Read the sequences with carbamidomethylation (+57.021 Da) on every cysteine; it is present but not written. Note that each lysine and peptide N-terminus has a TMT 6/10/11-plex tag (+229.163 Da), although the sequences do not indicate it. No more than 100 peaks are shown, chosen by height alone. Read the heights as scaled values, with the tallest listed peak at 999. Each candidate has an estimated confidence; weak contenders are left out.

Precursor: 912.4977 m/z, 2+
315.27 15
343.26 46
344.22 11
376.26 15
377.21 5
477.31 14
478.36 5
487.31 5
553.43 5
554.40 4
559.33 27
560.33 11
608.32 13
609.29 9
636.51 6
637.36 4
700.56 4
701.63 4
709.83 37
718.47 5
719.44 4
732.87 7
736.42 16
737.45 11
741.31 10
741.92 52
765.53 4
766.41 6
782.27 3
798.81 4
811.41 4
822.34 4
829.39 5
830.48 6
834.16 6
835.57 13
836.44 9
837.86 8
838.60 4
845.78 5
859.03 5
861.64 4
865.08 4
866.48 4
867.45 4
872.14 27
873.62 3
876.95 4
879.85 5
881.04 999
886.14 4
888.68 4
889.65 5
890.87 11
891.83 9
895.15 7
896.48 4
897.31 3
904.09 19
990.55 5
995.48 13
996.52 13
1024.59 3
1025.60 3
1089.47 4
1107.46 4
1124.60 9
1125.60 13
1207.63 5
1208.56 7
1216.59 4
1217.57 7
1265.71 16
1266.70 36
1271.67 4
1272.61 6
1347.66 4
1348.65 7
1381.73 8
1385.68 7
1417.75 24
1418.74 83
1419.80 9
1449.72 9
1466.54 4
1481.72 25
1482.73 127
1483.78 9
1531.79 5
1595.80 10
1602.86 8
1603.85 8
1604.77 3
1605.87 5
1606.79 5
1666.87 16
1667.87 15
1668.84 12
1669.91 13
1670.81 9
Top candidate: LPLM(ox)ECVQMTK, 90%
PTMs: oxidation on M4
Elemental formula: C73[13C]8H140N16[15N]2O22S3
Precursor error: +2.6 ppm
Explained intensity: 3%
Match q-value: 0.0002
Source protein: ATP-dependent 6-phosphofructokinase, liver type (PFKL, P17858)
Location: 346-356
Protein's organism: Homo sapiens
Neutral mass: 1822.981 Da
Stretches of unproven order: P2-K11
Peak labels:
mz,ion
1481.72,y10+
343.26,b1+

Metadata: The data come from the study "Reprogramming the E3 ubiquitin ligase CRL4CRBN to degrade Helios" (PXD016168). Sample species: Homo sapiens. Sample details: run type: fraction series; strain: Jurkat; material: cells; health: T-cell acute lymphoblastic leukemia cell line; time: 4 hours; tmt channels: vehicle (DMSO) x3, ALV1 1 µM, ALV2 1 µM; fraction: 3. Proteins were digested with trypsin. Mass spectrometer: Orbitrap Fusion Lumos. Fragmentation method: CID. Fragment tolerance: 0.5 m/z.